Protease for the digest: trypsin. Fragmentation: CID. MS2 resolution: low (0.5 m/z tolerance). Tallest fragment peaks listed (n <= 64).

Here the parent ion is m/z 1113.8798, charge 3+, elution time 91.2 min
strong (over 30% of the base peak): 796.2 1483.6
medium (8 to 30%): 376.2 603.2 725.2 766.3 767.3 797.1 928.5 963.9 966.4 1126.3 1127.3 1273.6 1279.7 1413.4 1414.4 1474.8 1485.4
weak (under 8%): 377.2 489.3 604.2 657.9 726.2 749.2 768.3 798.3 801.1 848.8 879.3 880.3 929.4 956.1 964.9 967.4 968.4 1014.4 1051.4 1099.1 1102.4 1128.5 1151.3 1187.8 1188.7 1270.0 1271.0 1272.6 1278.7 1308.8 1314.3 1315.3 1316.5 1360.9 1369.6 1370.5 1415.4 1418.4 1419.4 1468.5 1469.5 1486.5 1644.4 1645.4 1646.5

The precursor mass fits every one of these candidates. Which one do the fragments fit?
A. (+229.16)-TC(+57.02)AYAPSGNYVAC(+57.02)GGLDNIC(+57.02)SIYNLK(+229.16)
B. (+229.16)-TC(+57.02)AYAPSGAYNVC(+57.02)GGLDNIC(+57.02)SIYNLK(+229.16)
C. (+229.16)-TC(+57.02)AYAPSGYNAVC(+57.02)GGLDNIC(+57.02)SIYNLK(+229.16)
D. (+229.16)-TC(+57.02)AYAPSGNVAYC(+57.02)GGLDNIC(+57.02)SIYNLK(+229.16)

A, peptide (+229.16)-TC(+57.02)AYAPSGNYVAC(+57.02)GGLDNIC(+57.02)SIYNLK(+229.16). Matched b and y ions: 18 for A, 14 for B, 15 for C and 15 for D.

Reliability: 99%
Peak labels: y1 at 376.2 | y1 isotope at 377.2 | y2 at 489.3 | y3 at 603.2 | y3 isotope at 604.2 | b4 at 725.2 | b4 isotope at 726.2 | y4-NH3 at 749.2 | y4 at 766.3 | y4 isotope at 767.3 | b5 at 796.2 | b5 isotope at 797.1 | y5 at 879.3 | y14^2 at 928.5 | y15^2 at 963.9 | y6 at 966.4 | y6 isotope at 967.4 | y7 at 1126.3 | y7 isotope at 1127.3 | b9 at 1151.3 | y21^2 at 1272.6 | b10 at 1314.3 | b11 at 1413.4 | y10 at 1468.5 | b13 at 1644.4